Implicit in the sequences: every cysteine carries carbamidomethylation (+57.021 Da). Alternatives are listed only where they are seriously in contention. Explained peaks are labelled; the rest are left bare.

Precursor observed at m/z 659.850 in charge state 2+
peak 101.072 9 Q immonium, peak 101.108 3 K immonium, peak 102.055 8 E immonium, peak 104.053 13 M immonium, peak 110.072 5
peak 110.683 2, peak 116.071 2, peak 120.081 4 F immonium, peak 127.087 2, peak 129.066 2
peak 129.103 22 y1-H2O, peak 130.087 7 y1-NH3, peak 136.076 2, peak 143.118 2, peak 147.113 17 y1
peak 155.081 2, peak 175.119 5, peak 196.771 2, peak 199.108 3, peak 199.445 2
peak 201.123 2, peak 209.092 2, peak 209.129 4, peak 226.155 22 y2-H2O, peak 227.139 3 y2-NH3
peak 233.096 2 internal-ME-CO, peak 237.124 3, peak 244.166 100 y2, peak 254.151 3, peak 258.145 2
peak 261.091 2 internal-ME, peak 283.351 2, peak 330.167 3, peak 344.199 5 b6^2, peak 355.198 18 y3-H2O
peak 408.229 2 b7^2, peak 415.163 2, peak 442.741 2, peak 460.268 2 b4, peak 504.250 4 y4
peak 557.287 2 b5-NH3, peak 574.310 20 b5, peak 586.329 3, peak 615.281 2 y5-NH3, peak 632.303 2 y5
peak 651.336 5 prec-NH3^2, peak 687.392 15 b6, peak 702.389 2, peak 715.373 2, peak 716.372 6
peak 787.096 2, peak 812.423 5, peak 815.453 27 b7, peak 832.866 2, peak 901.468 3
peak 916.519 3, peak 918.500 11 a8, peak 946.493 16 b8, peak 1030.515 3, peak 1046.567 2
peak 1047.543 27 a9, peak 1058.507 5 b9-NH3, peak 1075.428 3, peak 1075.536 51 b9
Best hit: RGVFNIQMEPK
P(correct): 99%
PTMs: none; Chemical formula: C58H95N17O16S; Theoretical neutral mass: 1317.6863 Da; Matched intensity: 82%; Bonds covered: 7 of 10; From protein: Eukaryotic translation initiation factor 2 subunit 1 (eif2s1b, A0A8C4IF41); Residues: 266-276; Neutral mass: 1317.685 Da

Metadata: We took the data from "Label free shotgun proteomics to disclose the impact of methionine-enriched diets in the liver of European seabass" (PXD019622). Biological source: Dicentrarchus labrax. Experimental condition: material: liver; time: 85 days of feeding. Protease for the digest: trypsin. Mass spectrometer used: Q Exactive.